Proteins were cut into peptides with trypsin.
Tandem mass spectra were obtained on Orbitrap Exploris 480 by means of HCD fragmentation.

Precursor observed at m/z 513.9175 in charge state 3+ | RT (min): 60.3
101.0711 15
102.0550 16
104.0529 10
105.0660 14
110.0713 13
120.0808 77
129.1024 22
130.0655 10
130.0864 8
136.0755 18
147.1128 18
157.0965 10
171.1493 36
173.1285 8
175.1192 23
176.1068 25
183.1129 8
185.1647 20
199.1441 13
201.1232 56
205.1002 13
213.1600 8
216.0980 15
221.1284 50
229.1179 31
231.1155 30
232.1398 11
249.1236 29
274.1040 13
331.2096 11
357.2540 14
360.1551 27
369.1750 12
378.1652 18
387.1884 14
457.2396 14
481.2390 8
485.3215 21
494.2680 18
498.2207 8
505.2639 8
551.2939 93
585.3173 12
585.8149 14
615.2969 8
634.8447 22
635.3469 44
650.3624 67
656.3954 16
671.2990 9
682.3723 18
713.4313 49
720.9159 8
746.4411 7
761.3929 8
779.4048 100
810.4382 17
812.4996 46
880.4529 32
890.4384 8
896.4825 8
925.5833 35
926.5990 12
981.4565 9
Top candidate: VVTMQEFEDAKDK
Reliability: strong, 90%
Mods: none; Elemental formula: C66H106N16O24S; Calculated monoisotopic mass: 1538.7287 Da; Error: +1.3 ppm; Explained intensity: 16%; Backbone bonds with an ion: 3 of 12; Measured neutral mass: 1538.731 Da
Assigned peaks: [(147.1128, "y1"), (981.4565, "y8"), (671.2990, "y11++"), (199.1441, "b2"), (129.1024, "y1-H2O"), (130.0864, "y1-NH3"), (171.1493, "a2"), (101.0711, "Imm-Q"), (102.0550, "Imm-E"), (104.0529, "Imm-M"), (120.0808, "Imm-F")]
Likely interfering peptide: FTEVGYVGR (2+), giving y1 175.1192, y2 232.1398, b2 249.1236, y3 331.2096, b3 378.1652, y5 551.2939, y6 650.3624, y7 779.4048, y8 880.4529